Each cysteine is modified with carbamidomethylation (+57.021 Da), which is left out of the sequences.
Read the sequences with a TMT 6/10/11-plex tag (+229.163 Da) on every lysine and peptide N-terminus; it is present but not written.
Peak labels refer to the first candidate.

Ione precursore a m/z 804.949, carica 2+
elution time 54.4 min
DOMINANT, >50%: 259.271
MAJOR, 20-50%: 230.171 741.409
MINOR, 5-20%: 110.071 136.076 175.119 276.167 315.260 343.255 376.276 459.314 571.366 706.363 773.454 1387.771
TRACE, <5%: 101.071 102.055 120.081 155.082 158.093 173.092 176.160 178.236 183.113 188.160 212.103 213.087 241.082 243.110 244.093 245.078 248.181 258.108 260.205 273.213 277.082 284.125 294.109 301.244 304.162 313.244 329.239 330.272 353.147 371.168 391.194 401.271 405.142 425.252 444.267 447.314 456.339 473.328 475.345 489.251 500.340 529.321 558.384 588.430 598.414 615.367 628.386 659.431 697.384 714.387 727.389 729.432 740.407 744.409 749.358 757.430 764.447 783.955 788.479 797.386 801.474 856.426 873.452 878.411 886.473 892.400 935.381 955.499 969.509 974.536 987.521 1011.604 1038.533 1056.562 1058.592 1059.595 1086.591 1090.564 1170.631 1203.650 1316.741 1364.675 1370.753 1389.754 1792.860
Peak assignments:
230.171: whole tag
376.276: y1
571.366: b3
343.255: b1
459.314: y2-CH4SO
315.260: a1
974.536: y7-CH4SO
757.430: b5
886.473: b6
987.521: b7
456.339: b2
1059.595: a8 iso1
1058.592: a8
1086.591: b8
102.055: E immonium
729.432: a5
558.384: y3-CH4SO
1038.533: y7
740.407: b5-NH3
628.386: b4
659.431: y4-CH4SO
969.509: b7-H2O
Peptide call: LLN(+0.98)GEETVM(+15.99)K, 0.90
PTMs: deamidation on N3 and oxidation on M9 | Calculated monoisotopic mass: 1607.8846 Da | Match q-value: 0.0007 | Organism: Bacillus subtilis | Observed mass: 1607.883 Da | Residues whose order the peaks leave open: none

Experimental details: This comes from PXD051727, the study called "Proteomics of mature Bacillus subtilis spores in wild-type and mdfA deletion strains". Taxonomy: Bacillus subtilis PY79. The sample: strain: PY79; material: mature spores; extract: high pH reversed-phase peptide fraction; fraction: 2. Enzyme: trypsin. Acquired on Orbitrap Fusion.